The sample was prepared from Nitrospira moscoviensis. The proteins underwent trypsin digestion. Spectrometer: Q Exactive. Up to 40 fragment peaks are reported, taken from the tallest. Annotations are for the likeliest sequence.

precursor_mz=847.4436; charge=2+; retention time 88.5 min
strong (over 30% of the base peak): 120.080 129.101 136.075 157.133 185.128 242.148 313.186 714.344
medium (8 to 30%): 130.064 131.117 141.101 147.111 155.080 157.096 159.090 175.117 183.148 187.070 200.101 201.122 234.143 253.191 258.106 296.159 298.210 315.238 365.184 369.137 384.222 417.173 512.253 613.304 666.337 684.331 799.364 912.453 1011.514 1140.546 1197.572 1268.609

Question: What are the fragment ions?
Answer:
y1: 147.111
y2: 234.143
y3: 365.184
y4: 512.253
y5: 613.304
y6: 684.331
y7: 799.364
y8: 912.453
y9: 1011.514
y10: 1140.546
y11: 1197.572
y12: 1268.609
b2: 185.128
b3: 298.210
y1-H2O: 129.101
b7-NH3: 666.337
a2: 157.133
int. GE: 187.070
int. QA: 200.101
int. LQ: 242.148
int. AGE: 258.106
int. ALQ: 313.186
int. ALQA: 384.222
imm. F: 120.080

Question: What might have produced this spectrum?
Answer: IALQAGEVIDATFMSK
Posterior probability: 0.99

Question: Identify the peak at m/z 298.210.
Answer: The signal at m/z 298.210 corresponds to b3, namely the first 3 residues (IAL), charge 1+.